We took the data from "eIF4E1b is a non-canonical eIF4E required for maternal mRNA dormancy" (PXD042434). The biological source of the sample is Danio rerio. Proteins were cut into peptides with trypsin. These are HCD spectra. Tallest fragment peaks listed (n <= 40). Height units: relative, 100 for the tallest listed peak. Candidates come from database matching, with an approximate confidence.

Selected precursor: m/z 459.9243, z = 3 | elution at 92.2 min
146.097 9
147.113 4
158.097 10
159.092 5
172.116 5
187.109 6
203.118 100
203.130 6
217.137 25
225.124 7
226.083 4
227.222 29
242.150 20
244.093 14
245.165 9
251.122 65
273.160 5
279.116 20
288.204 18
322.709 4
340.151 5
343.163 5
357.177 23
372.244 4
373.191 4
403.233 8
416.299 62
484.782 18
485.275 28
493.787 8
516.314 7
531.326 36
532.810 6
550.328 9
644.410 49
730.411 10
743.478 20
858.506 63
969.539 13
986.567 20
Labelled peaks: y1+ at 147.11, y3+ at 416.30, y4+ at 531.33, y5+ at 644.41, y5++ at 322.71, y6+ at 743.48, y6++ at 372.24, y7+ at 858.51, y8+ at 986.57, y8++ at 493.79, y9++ at 550.33, b2+ at 279.12, y8-NH3+ at 969.54, y8-H2O++ at 484.78, y8-NH3++ at 485.28, a2+ at 251.12, internal LQ at 242.15, internal QD at 244.09, internal QDV at 343.16, internal LQD at 357.18, internal MLQ at 373.19
Rank 1: FMLQDVLDLRK - 99%
Modified residues: none | Error: +1.8 ppm | Explained intensity: 64% | Bond coverage: 8 of 10 | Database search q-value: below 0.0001 | Source protein: Eukaryotic translation initiation factor 4 gamma 1a isoform X1 (eif4g1a, A0A8M3B020) | Position in protein: 1000-1010 | Order taken from the database: F1-M2, L9-R10